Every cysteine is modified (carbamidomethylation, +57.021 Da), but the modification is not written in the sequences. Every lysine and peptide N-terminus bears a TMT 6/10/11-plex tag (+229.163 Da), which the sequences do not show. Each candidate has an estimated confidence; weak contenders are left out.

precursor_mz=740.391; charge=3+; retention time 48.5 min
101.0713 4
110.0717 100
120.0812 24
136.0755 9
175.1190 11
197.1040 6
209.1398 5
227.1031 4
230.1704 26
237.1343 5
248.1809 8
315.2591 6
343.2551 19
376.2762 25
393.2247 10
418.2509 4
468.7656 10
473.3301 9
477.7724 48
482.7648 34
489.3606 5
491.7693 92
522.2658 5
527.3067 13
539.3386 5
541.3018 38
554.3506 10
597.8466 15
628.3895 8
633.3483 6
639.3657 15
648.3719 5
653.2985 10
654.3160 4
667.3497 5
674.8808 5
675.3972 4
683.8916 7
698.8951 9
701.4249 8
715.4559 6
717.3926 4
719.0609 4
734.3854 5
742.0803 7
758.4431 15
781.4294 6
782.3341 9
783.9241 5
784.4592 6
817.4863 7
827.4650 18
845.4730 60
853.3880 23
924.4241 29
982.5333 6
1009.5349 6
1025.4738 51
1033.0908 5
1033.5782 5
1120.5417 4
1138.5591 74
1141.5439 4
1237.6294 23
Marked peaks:
- y1+ +R, 175.1190
- y3+ +AF, 393.2247
- y4+ +E, 522.2658
- y7+ +AEM, 853.3880
- y8+ +A, 924.4241
- y9+ +T, 1025.4738
- y10+ +L, 1138.5591
- y11+ +V, 1237.6294
- b1+ +L, 343.2551
- b3+ +PN, 554.3506
- b4+ +F, 701.4249
- b5+ +G, 758.4431
- b6+ +S, 845.4730
- b7+ +H, 982.5333
- b7++, 491.7693
- b8++ +V, 541.3018
- b9++ +L, 597.8466
- b10++ +T, 648.3719
- b11++ +A, 683.8916
- b13++ +AE, 783.9241
- y10-H2O+, 1120.5417
- b6-H2O+, 827.4650
- b7-H2O++, 482.7648
- b10-H2O++, 639.3657
- b11-H2O++, 674.8808
- a1+, 315.2591
- precursor-H2O+++, 734.3854
- int(HV-CO), 209.1398
- int(HV), 237.1343
- imm H, 110.0717
- imm F, 120.0812
- cleaved tag, 230.1704
Putative peptide: LPNFGSHVLTAAEMEAFR
Estimated probability: 0.99
Competing matches: nothing close
PTMs: only the fixed ones
Chemical formula: C97[13C]4H156N25[15N]O28S
Backbone bonds with an ion: 14 of 17
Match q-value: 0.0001
Protein: GTPase activating protein and VPS9 domains 1 (Gapvd1, A0A8I5Y674)
Protein's organism: Rattus norvegicus
Stretches of unproven order: P2-N3, A12-E13, A16-F17

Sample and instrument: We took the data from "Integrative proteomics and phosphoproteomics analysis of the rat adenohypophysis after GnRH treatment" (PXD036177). The specimen is from Rattus norvegicus. Conditions of this sample: material: adenohypophysis; multiplexed conditions: negative control and GnRH (gonadorelin) treated. Proteins were digested with trypsin. MS/MS on Q Exactive HF, fragmentation by HCD.